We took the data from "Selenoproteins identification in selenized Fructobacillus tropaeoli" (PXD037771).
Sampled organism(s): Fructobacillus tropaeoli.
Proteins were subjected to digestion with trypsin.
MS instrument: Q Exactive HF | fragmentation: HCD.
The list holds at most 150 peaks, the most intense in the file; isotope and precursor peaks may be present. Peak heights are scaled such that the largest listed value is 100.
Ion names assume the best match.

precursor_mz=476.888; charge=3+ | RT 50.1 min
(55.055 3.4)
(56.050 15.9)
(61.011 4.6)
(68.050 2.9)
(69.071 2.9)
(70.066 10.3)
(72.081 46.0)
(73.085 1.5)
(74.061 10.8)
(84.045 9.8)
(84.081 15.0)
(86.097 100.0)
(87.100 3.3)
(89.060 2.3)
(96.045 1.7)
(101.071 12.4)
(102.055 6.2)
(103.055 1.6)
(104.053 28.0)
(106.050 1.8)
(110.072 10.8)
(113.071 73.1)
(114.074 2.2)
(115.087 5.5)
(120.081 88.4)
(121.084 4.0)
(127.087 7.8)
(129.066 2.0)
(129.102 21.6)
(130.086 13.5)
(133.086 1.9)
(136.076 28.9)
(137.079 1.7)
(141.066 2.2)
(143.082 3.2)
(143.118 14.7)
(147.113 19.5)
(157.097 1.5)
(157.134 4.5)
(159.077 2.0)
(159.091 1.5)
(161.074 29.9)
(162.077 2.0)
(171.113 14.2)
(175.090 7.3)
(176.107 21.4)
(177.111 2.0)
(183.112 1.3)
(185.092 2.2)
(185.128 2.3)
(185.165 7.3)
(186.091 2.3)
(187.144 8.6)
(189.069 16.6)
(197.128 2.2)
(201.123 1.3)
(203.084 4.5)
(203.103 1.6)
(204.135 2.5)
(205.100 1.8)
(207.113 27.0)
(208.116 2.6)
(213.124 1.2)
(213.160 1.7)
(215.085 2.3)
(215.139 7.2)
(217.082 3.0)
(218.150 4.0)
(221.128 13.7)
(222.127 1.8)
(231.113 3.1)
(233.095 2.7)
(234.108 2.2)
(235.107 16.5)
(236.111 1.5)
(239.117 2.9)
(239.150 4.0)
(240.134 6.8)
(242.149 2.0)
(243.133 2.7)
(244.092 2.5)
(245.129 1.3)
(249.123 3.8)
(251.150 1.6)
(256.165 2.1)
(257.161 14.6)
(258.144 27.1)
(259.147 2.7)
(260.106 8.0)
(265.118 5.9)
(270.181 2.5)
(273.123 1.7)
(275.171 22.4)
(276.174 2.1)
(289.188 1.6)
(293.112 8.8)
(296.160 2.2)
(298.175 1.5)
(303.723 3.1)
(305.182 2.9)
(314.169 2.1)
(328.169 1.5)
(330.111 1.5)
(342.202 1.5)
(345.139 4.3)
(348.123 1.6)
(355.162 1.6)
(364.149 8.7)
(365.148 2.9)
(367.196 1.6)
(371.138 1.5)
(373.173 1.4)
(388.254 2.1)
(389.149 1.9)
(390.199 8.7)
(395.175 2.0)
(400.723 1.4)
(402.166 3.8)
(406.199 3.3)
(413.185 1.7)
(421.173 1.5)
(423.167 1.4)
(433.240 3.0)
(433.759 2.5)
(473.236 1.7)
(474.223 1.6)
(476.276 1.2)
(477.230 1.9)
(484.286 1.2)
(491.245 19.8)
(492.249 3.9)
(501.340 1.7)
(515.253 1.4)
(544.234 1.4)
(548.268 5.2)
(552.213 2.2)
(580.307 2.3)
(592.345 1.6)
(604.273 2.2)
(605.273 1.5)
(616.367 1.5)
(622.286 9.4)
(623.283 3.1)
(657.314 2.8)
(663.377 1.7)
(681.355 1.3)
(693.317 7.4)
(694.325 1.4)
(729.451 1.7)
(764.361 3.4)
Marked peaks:
* 86.097 = imm(L/I)
* 161.074 = a2+
* 136.076 = imm(Y)
* 104.053 = imm(M)
* 258.144 = y2-NH3+
* 275.171 = y2+
* 129.102 = y1-H2O+
* 491.245 = y4+
* 147.113 = y1+
* 189.069 = b2+
* 84.081 = imm(K-NH3)
* 257.161 = y2-H2O+
* 130.086 = y1-NH3+
* 101.071 = imm(Q)
* 74.061 = y1++
* 84.045 = imm(E-H2O)
* 622.286 = y5+
* 390.199 = y3+
* 364.149 = int. AYE
* 260.106 = b3+
* 693.317 = y6+
* 102.055 = imm(E)
* 345.139 = int. TDQ
* 492.249 = y4+ isotope
* 764.361 = y7+
* 87.100 = imm(L/I) isotope
* 406.199 = int. YEL
* 365.148 = int. AYE isotope
* 259.147 = y2-NH3+ isotope
* 296.160 = int. ELA-H2O
* 604.273 = y5-H2O+
* 552.213 = b5+
* 314.169 = int. ELA
* 256.165 = int. LAA
* 276.174 = y2+ isotope
* 162.077 = a2+ isotope
* 395.175 = a4+
* 137.079 = imm(Y) isotope
* 473.236 = y4-H2O+
* 348.123 = int. MTD
* 474.223 = y4-NH3+
* 605.273 = y5-H2O+ isotope
* 330.111 = int. MTD-H2O
* 373.173 = y3-NH3+
* 694.325 = y6+ isotope
* 423.167 = b4+
Leading candidate: GMAYELAAMTDQK, 0.99
Modified residues: none
Monoisotopic mass: 1427.6425 Da
Intensity explained: 45%
Organism: Fructobacillus tropaeoli
Precursor neutral mass: 1427.642 Da
Probable second peptide in the scan: FTTLTHLDIIQK (3+), giving b2+ 249.123, y3+ 388.254, y4+ 501.340, y5+ 616.367, y6+ 729.451